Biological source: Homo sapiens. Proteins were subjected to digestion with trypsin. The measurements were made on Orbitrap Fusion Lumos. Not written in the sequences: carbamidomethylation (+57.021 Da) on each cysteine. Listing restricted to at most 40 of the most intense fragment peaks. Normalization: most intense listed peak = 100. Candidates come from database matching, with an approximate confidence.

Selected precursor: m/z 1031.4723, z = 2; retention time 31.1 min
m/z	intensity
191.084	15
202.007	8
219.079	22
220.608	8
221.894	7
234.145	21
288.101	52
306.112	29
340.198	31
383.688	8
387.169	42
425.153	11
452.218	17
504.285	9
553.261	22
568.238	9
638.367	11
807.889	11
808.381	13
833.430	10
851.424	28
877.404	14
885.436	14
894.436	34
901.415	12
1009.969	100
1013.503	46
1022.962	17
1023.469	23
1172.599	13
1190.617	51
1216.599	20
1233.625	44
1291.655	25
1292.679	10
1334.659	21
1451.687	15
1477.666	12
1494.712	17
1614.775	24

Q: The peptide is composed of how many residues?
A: A total of 18 residues.

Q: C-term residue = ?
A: The residue is lysine (K).

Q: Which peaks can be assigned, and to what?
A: y2+ +SK 234.145 | y4+ +SM 452.218 | y5+ +T 553.261 | y8+ +PSR(cit) 894.436 | y11+ +PNK 1233.625 | y12+ +T 1334.659 | y13+ +C 1494.712 | b2+ +SM 219.079 | b3+ +S 306.112 | b5+ +VY 568.238 | y8-NH3+ 877.404 | y11-NH3+ 1216.599 | y13-NH3+ 1477.666 | b3-H2O+ 288.101 | b4-H2O+ 387.169 | a2+ 191.084 | precursor-NH3++ 1022.962 | internal PNK 340.198 | precursor-NH3++ iso1 1023.469

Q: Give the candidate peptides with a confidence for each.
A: SMSVYCTPNKPSR(cit)TSMSK
Reliability: 90%
Next best: none close

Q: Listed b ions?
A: b2, b3 and b5.

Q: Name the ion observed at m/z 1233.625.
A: m/z 1233.625 represents y11+, namely the last 11 residues (PNKPSRTSMSK), charge 1+.

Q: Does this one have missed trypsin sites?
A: Zero.

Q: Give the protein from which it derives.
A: Sarcoplasmic/endoplasmic reticulum calcium ATPase 2 (ATP2A2, P16615), residues 493 to 510.